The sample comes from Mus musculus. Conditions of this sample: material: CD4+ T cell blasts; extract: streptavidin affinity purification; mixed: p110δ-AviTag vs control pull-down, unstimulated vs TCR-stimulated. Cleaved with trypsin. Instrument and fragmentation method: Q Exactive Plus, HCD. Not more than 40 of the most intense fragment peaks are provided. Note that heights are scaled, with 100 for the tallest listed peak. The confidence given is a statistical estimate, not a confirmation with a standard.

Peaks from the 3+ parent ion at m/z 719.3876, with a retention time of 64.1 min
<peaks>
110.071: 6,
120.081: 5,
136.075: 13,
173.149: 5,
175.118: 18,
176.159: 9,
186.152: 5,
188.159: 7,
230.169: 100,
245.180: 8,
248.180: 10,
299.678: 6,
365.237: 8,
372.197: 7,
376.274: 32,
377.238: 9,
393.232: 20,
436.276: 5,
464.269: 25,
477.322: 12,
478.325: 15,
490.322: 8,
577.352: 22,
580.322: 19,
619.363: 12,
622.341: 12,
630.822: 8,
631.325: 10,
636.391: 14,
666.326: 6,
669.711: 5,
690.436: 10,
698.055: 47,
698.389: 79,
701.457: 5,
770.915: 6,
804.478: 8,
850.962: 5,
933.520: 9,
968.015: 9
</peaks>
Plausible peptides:
* [TMT6plex]-YAILNEPFK[TMT6plex]GEM[Oxidation]NR	confident, 99%
Chemical formula: C91[13C]8H156N22[15N]2O27S; Monoisotopic mass: 2155.1502 Da; Precursor mass error: -4.3 ppm; Explained intensity: 61%; Cleavages seen: 7 of 13; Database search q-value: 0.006; Neutral mass: 2155.141 Da
Matched peaks:
| m/z | ion |
|---|---|
| 175.118 | y1 |
| 393.232 | b1 |
| 464.269 | b2 |
| 577.352 | b3 |
| 690.436 | b4 |
| 804.478 | b5 |
| 933.520 | b6 |
| 372.197 | y3-CH4SO |
| 365.237 | a1 |
| 436.276 | a2 |
| 698.055 | precursor-CH4SO(3+) |
| 120.081 | immonium F |
| 136.075 | immonium Y |
| 230.169 | whole tag |
| 698.389 | precursor-CH4SO(3+) isotope |